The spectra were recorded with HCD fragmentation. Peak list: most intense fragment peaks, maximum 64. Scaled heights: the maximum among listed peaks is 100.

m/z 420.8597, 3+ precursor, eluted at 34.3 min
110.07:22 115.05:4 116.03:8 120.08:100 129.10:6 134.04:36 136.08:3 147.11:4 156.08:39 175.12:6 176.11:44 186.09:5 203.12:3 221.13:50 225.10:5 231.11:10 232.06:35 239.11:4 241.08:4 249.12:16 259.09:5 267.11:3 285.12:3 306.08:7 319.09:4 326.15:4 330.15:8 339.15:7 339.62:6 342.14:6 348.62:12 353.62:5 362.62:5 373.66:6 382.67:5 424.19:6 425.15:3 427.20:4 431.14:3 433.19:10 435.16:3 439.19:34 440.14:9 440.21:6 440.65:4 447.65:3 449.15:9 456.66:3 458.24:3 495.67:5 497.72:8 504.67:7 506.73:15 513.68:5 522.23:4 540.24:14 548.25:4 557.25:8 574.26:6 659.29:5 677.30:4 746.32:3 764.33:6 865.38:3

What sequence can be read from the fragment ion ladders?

The neutral mass of the precursor (m/z 420.8597, 3+) is 1259.557 Da.

y ions, from the C-terminus, starting at water plus a proton (19.018):
y1 156.08: +137.06 = H
y2 285.12: +129.04 = E
y3 342.14: +57.02 = G
y4 439.19: +97.05 = P
y5 540.24: +101.05 = T
y6 677.30: +137.06 = H
y7 764.33: +87.03 = S
y8 865.38: +101.05 = T
From the last y ion to the whole peptide (MH+): 395.18 = an unread stretch

The steps fix <gap 395.18>TSHTPGEH, where a mass stands for residues that they leave open.

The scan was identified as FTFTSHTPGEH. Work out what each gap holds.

FTF accounts for the 395.18 gap (calc. 395.185).
Total: 1259.557 Da calculated, 1259.557 Da from the precursor.

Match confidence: 99%
Labelled peaks: 110.07: immonium H; 120.08: immonium F; 156.08: y1+; 221.13: a2+; 225.10: internal SH; 231.11: b2-H2O+; 239.11: internal HT; 249.12: b2+; 267.11: y2-H2O+; 285.12: y2+; 326.15: internal TSH; 330.15: y6-H2O++; 339.15: y6++; 342.14: y3+; 373.66: y7-H2O++; 382.67: y7++; 424.19: y8-H2O++; 427.20: internal TSHT; 433.19: y8++; 439.19: y4+; 497.72: y9-H2O++; 506.73: y9++; 522.23: y5-H2O+; 540.24: y5+; 548.25: y10-H2O++; 557.25: y10++; 659.29: y6-H2O+; 677.30: y6+; 746.32: y7-H2O+; 764.33: y7+; 865.38: y8+